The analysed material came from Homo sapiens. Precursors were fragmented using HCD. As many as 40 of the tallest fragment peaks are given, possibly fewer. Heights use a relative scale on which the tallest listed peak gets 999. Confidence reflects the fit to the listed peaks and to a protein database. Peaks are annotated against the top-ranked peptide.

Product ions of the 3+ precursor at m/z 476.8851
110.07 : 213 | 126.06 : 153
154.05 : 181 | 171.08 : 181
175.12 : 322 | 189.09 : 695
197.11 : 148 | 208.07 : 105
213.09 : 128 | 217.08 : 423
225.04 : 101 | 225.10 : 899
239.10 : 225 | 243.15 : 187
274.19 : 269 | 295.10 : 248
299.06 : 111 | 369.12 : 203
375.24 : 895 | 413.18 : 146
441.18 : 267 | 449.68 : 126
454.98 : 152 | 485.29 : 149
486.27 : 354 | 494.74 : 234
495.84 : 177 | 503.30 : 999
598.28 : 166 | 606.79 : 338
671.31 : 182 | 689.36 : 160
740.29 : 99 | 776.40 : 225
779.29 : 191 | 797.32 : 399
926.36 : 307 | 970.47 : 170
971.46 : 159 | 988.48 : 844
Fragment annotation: y1 +R at 175.12, y2 +V at 274.19, y3 +T at 375.24, y4 +Q at 503.30, y6 +GE at 689.36, y7 +S at 776.40, y9 +PD at 988.48, y9++ at 494.74, y11++ +SH at 606.79, y12++ +E at 671.31, b2 +SE at 217.08, b4 +SH at 441.18, b7 +PDS at 740.29, b8 +G at 797.32, b9 +E at 926.36, y4-H2O at 485.29, y4-NH3 at 486.27, y4-H2O++ at 243.15, y9-H2O at 970.47, y9-NH3 at 971.46, y11-NH3++ at 598.28, b8-H2O at 779.29, a2 at 189.09, a4 at 413.18, internal-SH-CO at 197.11, internal-PD at 213.09, internal-SH at 225.10, immonium H at 110.07
Top hit: SESHPDSGEQTVR (99%)
Theoretical neutral mass: 1427.6277 Da
Bond coverage: 10 of 12
Source protein: Platelet-derived growth factor receptor beta (PDGFRB, P09619)
Residues the ladder does not order: S3-H4, P5-D6